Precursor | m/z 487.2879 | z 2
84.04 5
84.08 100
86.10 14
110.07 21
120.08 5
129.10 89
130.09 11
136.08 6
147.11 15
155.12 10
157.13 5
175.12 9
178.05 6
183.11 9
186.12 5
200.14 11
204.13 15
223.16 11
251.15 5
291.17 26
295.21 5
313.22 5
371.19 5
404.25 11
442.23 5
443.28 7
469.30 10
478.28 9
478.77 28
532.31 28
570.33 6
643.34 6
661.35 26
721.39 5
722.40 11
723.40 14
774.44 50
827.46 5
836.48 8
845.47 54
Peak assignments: 84.04 is E-H2O immonium, 84.08 is K-NH3 immonium, 86.10 is L/I immonium, 129.10 is y1-H2O, 130.09 is y1-NH3, 147.11 is y1, 183.11 is b2-NH3, 186.12 is y2-H2O, 200.14 is b2, 204.13 is y2, 291.17 is y3, 295.21 is b3-H2O, 313.22 is b3, 371.19 is internal ALEG, 404.25 is y4, 478.77 is parent-NH3++, 532.31 is y6, 570.33 is b6, 643.34 is y7-H2O, 661.35 is y7, 774.44 is y8, 827.46 is b9, 845.47 is y9
Peptide: KALEGALSGK (99%)
Modified residues: none
Molecular formula: C42H76N12O14
Precursor mass error: +0.9 ppm
Intensity explained: 78%
Protein match: Uncharacterized protein (KIW84_040119, A0A9D4X670)
Residues: 66-75
Measured neutral mass: 972.561 Da
Stretches of unproven order: G5-A6

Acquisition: Source organism: Lathyrus oleraceus. Conditions of this sample: material: chloroplast membrane fraction; extract: sucrose gradient membrane fraction, in-gel tryptic digest. Proteins were cut into peptides with trypsin. Data acquired on Orbitrap Eclipse.